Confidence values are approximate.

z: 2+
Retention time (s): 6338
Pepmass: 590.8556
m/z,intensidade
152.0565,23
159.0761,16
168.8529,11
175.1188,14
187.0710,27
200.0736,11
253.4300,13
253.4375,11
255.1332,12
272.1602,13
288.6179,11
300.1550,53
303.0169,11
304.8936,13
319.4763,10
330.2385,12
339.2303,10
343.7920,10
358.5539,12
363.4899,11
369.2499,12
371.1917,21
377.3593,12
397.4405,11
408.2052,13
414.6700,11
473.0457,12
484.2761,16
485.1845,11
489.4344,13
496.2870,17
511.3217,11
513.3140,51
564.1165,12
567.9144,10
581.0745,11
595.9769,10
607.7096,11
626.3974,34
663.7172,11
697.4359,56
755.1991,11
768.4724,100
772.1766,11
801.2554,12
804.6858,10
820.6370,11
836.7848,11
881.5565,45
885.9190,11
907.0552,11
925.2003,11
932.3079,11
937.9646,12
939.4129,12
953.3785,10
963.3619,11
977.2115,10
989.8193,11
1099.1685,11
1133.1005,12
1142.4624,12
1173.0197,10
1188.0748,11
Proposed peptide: DALLAALPQLR
Assignment confidence: 0.99
Runners-up: nothing close
Formula: C53H93N15O15 | Error: -0.8 ppm | Matched intensity: 43% | Cleavages seen: 7 of 10 | Protein match: Acid phosphatase (CHLRE_01g002050v5, A0A2K3E4V9) | Position in protein: 437-447
Identified fragments:
mz,ion
768.4724,y7
697.4359,y6
300.1550,b3
513.3140,y4
881.5565,y8
626.3974,y5
187.0710,b2
496.2870,y4-NH3
159.0761,a2
484.2761,b5
175.1188,y1
272.1602,a3
369.2499,int(ALLA)

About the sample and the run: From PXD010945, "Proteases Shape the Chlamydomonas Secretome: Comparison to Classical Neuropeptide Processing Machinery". Organism: Chlamydomonas reinhardtii. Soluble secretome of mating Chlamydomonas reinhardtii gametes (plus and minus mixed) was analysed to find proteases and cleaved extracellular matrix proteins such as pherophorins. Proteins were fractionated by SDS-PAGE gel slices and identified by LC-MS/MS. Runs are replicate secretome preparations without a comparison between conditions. Experimental condition: material: soluble secretome of mating gametes; extract: SDS-PAGE gel slice, tryptic digest. Peptides were generated by digestion with trypsin. Note that the instrument was Orbitrap Fusion.